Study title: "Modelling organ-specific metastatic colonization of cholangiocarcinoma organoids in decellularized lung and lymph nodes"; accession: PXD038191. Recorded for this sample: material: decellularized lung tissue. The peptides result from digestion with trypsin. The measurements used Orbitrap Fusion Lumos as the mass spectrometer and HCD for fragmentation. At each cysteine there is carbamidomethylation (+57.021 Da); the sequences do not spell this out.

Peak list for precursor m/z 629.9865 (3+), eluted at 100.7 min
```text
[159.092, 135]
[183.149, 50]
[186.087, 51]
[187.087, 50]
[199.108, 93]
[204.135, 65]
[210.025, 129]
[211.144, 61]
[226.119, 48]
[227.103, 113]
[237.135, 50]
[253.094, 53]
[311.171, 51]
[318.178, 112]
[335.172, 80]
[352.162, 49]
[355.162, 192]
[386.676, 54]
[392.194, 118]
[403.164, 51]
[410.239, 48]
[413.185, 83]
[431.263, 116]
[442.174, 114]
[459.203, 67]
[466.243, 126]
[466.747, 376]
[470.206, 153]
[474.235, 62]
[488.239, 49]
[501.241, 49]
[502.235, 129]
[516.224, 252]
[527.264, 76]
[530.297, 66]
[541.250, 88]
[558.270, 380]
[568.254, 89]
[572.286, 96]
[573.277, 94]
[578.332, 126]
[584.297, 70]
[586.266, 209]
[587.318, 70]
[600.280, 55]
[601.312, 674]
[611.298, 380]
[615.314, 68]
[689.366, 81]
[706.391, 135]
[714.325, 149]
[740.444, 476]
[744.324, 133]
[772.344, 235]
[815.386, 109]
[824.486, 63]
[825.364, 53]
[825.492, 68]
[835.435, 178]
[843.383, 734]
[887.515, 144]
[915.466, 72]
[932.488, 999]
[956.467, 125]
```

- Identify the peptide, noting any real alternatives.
  VHDSFWALPEQFLGNK (confidence 99%)

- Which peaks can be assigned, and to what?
  y3: 318.18
y4: 431.26
y5: 578.33
y6: 706.39
y7: 835.44
y8: 932.49
y8++: 466.75
b2: 237.14
b3: 352.16
b5: 586.27
b6: 772.34
b6++: 386.68
b7: 843.38
b8: 956.47
b9++: 527.26
y6-NH3: 689.37
y8-NH3: 915.47
b5-H2O: 568.25
b7-H2O: 825.36
b7-H2O++: 413.19
a5: 558.27
a7: 815.39
int. LP-CO: 183.15
int. PE-CO: 199.11
int. LP: 211.14
int. PE: 227.10
int. HD: 253.09
int. PEQ: 355.16
int. PEQF: 502.24
int. PEQFL: 615.31
imm W: 159.09

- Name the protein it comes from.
  Basement membrane-specific heparan sulfate proteoglycan core protein (HSPG2, P98160), residues 591 to 606.

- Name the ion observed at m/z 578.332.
  That's y5 at m/z 578.332, in other words the last 5 residues (FLGNK), charge 1+.

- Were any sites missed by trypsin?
  No, none.